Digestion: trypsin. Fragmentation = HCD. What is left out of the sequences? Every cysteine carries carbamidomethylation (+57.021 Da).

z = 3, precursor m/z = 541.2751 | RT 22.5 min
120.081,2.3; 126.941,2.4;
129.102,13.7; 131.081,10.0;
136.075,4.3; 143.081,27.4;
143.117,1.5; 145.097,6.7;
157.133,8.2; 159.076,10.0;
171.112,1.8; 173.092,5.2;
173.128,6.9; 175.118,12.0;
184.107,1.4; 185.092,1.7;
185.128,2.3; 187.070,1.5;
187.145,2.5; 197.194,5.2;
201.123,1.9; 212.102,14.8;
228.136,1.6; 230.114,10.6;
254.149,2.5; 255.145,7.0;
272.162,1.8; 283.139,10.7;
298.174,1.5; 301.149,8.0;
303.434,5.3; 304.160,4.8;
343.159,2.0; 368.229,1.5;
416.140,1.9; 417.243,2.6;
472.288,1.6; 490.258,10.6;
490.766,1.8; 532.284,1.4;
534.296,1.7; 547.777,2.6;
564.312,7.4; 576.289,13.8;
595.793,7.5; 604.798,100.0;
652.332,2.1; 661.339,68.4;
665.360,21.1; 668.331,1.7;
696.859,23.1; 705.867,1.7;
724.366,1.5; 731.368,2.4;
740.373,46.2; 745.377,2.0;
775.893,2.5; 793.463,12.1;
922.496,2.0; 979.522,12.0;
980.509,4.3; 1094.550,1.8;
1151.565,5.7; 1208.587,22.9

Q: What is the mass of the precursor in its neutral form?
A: It is 1620.803 Da, since (m/z − 1.00728) × 3 gives that value.

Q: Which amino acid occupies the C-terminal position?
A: That is arginine (R).

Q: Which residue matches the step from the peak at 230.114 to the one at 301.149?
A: Gap 71.035: alanine (A), residue mass 71.037.

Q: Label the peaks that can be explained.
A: y1 (175.118) | y2 (304.160) | y3 (417.243) | y4 (564.312) | y5 (665.360) | y6 (793.463) | y7 (922.496) | y8 (979.522) | y8++ (490.258) | y9 (1094.550) | y9++ (547.777) | y10 (1151.565) | y10++ (576.289) | y11 (1208.587) | y11++ (604.798) | y12++ (661.339) | y13++ (696.859) | y14++ (740.373) | y15++ (775.893) | b2 (143.081) | b3 (230.114) | b4 (301.149) | y11-H2O++ (595.793) | y12-H2O++ (652.332) | y14-H2O++ (731.368) | b3-H2O (212.102) | b4-H2O (283.139) | int AS-CO (131.081) | int IG-CO (143.117) | int AI-CO (157.133) | int AS (159.076) | int IG (171.112) | int AI (185.128) | int GE (187.070) | int IGG (228.136) | int SAI-H2O (254.149) | int SAI (272.162) | int IGGD (343.159) | imm(F) (120.081)

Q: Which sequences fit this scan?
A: AASAIGGDGEKTFIER [90%]

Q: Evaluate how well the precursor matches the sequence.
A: The calculated m/z is 541.2775, so the error is -4.5 ppm.

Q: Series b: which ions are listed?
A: b2, b3 and b4.

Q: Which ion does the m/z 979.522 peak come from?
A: The peak at m/z 979.522 is y8: the last 8 residues (GEKTFIER), charge 1+.

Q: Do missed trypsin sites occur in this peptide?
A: 1 left uncut: after K11.